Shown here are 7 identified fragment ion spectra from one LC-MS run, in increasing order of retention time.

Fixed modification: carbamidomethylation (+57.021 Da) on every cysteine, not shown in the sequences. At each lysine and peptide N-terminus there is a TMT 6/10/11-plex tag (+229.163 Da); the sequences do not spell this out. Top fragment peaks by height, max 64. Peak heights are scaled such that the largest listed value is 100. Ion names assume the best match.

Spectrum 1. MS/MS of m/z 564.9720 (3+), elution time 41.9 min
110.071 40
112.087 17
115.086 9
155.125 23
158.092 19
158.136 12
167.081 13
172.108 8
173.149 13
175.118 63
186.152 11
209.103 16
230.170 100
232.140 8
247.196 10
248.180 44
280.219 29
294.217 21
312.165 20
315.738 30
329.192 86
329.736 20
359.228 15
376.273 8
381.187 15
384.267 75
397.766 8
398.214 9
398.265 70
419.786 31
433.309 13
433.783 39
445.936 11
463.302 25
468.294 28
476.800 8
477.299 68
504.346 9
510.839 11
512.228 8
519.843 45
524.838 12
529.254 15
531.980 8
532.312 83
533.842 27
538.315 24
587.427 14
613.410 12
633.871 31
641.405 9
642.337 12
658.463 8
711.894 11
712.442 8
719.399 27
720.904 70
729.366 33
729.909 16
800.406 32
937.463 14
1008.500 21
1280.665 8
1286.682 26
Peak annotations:
| m/z | ion |
|---|---|
| 230.170 | cleaved tag |
| 329.192 | y3 |
| 532.312 | prec-H3PO4 3+ |
| 398.265 | b3 2+ |
| 477.299 | b5 2+ |
| 175.118 | y1 |
| 110.071 | immonium H |
| 433.783 | b4 2+ |
| 729.366 | y7-H3PO4 |
| 800.406 | y8-H3PO4 |
| 633.871 | b8-H3PO4 2+ |
| 468.294 | b5-H2O 2+ |
| 533.842 | b6 2+ |
| 294.217 | b1 2+ |
| 1008.500 | y10-H3PO4 |
| 312.165 | y3-NH3 |
| 329.736 | b2 2+ |
| 158.092 | y1-NH3 |
| 112.087 | immonium R-NH3 |
| 209.103 | internal-AH |
| 529.254 | y5-H3PO4 |
| 587.427 | b1 |
| 937.463 | y9-H3PO4 |
| 642.337 | y6-H3PO4 |
| 524.838 | b6-H2O 2+ |
| 398.214 | y4-H3PO4 |
| 232.140 | y2 |
| 658.463 | b2 |
Possible peptides: {"KAHASLMS[Phospho]PGR": "99%"}
Share of listed intensity explained: 57%
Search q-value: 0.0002
Taxon: Homo sapiens

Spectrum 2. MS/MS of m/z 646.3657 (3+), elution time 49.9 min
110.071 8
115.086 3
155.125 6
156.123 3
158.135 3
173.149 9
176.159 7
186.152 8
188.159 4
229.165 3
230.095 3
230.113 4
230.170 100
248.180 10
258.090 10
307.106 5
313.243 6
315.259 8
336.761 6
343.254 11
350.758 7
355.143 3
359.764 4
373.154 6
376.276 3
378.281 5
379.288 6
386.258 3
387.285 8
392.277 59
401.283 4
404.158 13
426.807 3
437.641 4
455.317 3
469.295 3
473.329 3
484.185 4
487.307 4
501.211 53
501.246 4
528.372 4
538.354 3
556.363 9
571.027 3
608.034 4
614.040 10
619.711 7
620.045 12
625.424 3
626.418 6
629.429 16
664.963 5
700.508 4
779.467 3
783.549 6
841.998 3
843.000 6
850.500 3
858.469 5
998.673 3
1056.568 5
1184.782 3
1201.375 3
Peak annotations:
| m/z | ion |
|---|---|
| 230.170 | cleaved tag |
| 392.277 | b3-H3PO4 2+ |
| 501.211 | y4 |
| 404.158 | y3 |
| 343.254 | b1 |
| 556.363 | internal-PTK |
| 315.259 | a1 |
| 350.758 | b2 2+ |
| 783.549 | b3-H3PO4 |
| 307.106 | y2 |
| 1056.568 | y7 |
| 858.469 | y5 |
| 700.508 | b2 |
| 484.185 | y4-NH3 |
| 538.354 | internal-PTK-H2O |
| 355.143 | internal-PPC |
Possible peptides: {"LKT[Phospho]PTKPPCQ": "99%"}
Share of listed intensity explained: 55%
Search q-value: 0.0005
Taxon: Homo sapiens

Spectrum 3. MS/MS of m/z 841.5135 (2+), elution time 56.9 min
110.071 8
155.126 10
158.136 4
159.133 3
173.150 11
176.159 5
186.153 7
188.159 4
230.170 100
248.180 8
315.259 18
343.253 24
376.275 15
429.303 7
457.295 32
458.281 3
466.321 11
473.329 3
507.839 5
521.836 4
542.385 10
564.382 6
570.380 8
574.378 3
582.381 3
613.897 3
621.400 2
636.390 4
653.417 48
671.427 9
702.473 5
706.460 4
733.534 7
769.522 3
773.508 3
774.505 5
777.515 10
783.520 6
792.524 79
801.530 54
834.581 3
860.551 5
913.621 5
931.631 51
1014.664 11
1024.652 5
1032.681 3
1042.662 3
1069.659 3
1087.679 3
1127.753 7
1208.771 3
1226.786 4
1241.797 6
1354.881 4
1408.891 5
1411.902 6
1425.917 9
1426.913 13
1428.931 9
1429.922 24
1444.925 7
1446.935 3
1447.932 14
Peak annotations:
| m/z | ion |
|---|---|
| 230.170 | cleaved tag |
| 792.524 | prec-H3PO4 2+ |
| 931.631 | y4 |
| 653.417 | b4-H3PO4 |
| 457.295 | b2 |
| 343.253 | b1 |
| 315.259 | a1 |
| 376.275 | y1 |
| 1014.664 | y5-H3PO4 |
| 466.321 | y4 2+ |
| 542.385 | a3 |
| 570.380 | b3 |
| 733.534 | y2 |
| 429.303 | a2 |
| 1127.753 | y6-H3PO4 |
| 564.382 | y6-H3PO4 2+ |
| 1241.797 | y7-H3PO4 |
| 913.621 | y4-H2O |
| 507.839 | y5-H3PO4 2+ |
| 1208.771 | b7-H3PO4 |
| 834.581 | y3 |
| 621.400 | y7-H3PO4 2+ |
Possible peptides: {"LNIT[Phospho]PTKK": "99%"}
Share of listed intensity explained: 61%
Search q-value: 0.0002
Taxon: Homo sapiens

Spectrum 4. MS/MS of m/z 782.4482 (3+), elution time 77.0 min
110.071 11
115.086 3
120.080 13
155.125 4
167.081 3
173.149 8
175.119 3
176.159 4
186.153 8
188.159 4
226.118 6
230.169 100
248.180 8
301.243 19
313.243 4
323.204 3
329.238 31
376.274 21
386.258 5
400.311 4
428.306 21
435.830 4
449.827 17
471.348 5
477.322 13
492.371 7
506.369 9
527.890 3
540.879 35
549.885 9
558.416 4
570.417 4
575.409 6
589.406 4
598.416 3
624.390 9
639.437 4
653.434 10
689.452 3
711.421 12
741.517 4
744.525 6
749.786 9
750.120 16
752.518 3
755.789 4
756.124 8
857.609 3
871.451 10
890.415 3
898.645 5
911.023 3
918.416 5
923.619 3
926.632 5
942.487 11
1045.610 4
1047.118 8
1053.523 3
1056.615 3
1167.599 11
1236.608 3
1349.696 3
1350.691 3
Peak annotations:
| m/z | ion |
|---|---|
| 230.169 | cleaved tag |
| 540.879 | b6-H3PO4 2+ |
| 329.238 | b1 |
| 376.274 | y1 |
| 428.306 | b2 |
| 301.243 | a1 |
| 449.827 | b4 2+ |
| 750.120 | prec-H3PO4 3+ M+1 |
| 477.322 | y2 |
| 120.080 | immonium F |
| 711.421 | y4 |
| 1167.599 | y8 |
| 942.487 | y6 |
| 653.434 | b8-H3PO4 2+ |
| 871.451 | y5 |
| 506.369 | b5 2+ |
| 624.390 | y3 |
| 749.786 | prec-H3PO4 3+ |
| 226.118 | internal-PQ |
| 898.645 | b4 |
| 471.348 | internal-IK |
| 400.311 | a2 |
| 589.406 | b7-H3PO4 2+ |
| 570.417 | internal-VIK |
| 1053.523 | y7-NH3 |
| 1350.691 | y10-H3PO4 M+1 |
| 1349.696 | y10-H3PO4 |
Possible peptides: {"VVIKLS[Phospho]PQACSFTK": "99%"}
Share of listed intensity explained: 70%
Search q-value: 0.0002
Taxon: Homo sapiens

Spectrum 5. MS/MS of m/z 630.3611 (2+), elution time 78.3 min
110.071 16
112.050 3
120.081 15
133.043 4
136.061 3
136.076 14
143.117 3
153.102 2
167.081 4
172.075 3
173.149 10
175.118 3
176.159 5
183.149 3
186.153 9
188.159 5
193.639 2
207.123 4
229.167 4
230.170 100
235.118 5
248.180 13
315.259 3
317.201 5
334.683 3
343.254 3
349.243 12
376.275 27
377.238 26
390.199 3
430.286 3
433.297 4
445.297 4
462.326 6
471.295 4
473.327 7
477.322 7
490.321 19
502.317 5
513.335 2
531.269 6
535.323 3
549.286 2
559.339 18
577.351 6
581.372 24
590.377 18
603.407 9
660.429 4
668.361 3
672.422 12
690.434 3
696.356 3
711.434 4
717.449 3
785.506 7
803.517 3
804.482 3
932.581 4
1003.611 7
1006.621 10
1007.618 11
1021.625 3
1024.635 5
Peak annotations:
| m/z | ion |
|---|---|
| 230.170 | cleaved tag |
| 376.275 | y1 |
| 377.238 | b1 |
| 581.372 | prec-H3PO4 2+ |
| 490.321 | b2 |
| 559.339 | y4-H3PO4 |
| 120.081 | immonium F |
| 672.422 | y5-H3PO4 |
| 349.243 | a1 |
| 603.407 | b3 |
| 785.506 | y6-H3PO4 |
| 462.326 | a2 |
| 502.317 | y3-H3PO4 |
| 660.429 | b4 |
| 445.297 | y2-H3PO4 |
| 717.449 | b5 |
Possible peptides: {"FLLGGS[Phospho]K": "99%"}
Share of listed intensity explained: 53%
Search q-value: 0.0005
Taxon: Homo sapiens

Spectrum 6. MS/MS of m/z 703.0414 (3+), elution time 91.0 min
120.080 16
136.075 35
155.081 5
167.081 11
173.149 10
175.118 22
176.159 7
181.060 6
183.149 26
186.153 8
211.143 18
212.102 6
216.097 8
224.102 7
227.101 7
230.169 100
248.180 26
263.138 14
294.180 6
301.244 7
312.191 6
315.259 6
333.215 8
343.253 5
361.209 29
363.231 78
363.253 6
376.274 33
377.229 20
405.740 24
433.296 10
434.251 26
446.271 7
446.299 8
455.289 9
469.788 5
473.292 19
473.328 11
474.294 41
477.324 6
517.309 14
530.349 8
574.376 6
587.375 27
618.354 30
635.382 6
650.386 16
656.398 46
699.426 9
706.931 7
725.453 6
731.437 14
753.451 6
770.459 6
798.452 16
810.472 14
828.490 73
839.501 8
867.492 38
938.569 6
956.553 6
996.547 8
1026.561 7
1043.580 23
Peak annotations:
| m/z | ion |
|---|---|
| 230.169 | cleaved tag |
| 828.490 | y8 |
| 656.398 | b4-H3PO4 |
| 474.294 | b2 |
| 867.492 | b7-H3PO4 |
| 618.354 | y6 |
| 361.209 | b1 |
| 587.375 | b3 |
| 405.740 | y8-H2O 2+ |
| 1043.580 | y10 |
| 175.118 | y1 |
| 810.472 | b6-H3PO4 |
| 517.309 | y5 |
| 731.437 | y7 |
| 446.299 | a2 |
| 333.215 | a1 |
| 1026.561 | y10-NH3 |
| 446.271 | y4 |
| 312.191 | internal-PLT |
| 294.180 | internal-PLT-H2O |
| 212.102 | internal-PGG |
| 753.451 | b5-H3PO4 |
| 956.553 | y9 |
Possible peptides: {"MLLS[Phospho]PGGVSQPLTASLAR": "99%"}
Share of listed intensity explained: 50%
Taxon: Homo sapiens

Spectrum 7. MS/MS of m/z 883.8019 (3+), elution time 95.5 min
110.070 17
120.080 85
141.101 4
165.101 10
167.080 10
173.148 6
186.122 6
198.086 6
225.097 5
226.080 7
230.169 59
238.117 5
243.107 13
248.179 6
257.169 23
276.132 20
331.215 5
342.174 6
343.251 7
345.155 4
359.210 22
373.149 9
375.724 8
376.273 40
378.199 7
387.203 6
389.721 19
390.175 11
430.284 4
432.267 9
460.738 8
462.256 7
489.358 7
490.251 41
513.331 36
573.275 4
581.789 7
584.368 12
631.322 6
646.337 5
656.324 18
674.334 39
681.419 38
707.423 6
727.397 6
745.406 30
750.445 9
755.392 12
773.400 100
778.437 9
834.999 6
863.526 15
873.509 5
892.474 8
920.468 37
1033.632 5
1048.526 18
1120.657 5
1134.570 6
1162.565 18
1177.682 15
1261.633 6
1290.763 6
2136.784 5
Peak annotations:
| m/z | ion |
|---|---|
| 773.400 | b5 |
| 120.080 | immonium F |
| 230.169 | cleaved tag |
| 490.251 | b2 |
| 376.273 | y1 |
| 674.334 | b4 |
| 681.419 | y4 |
| 920.468 | b6 |
| 513.331 | y2 |
| 745.406 | a5 |
| 257.169 | y2 2+ |
| 359.210 | b1 |
| 276.132 | internal-FQ |
| 656.324 | b4-H2O |
| 1162.565 | b8 |
| 1048.526 | b7 |
| 110.070 | immonium H |
| 863.526 | y6-H3PO4 |
| 1177.682 | y10-H3PO4 |
| 243.107 | internal-QN |
| 584.368 | y3 |
| 755.392 | b5-H2O |
| 390.175 | internal-FQN |
| 750.445 | y5-H3PO4 |
| 432.267 | y6-H3PO4 2+ |
| 892.474 | a6 |
| 375.724 | y5-H3PO4 2+ |
| 462.256 | a2 |
| 1134.570 | a8 |
| 342.174 | internal-QNV |
| 1290.763 | y11-H3PO4 |
| 1261.633 | b9 |
| 1033.632 | y8-H3PO4 |
| 1120.657 | y9-H3PO4 |
| 646.337 | a4 |
| 331.215 | a1 |
Possible peptides: {"EMPSVFQNVLGSAVLS[Phospho]PAHK": "99%"}
Share of listed intensity explained: 81%
Taxon: Homo sapiens

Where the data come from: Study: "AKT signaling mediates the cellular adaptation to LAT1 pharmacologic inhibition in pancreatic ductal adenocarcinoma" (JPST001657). Biological source: Homo sapiens. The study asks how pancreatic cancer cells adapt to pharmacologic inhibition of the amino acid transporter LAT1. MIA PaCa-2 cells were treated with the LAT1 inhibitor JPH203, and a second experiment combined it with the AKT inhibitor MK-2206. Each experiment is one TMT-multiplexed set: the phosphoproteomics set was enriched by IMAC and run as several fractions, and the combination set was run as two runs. enzyme=trypsin. Tandem mass spectra were obtained on Q Exactive.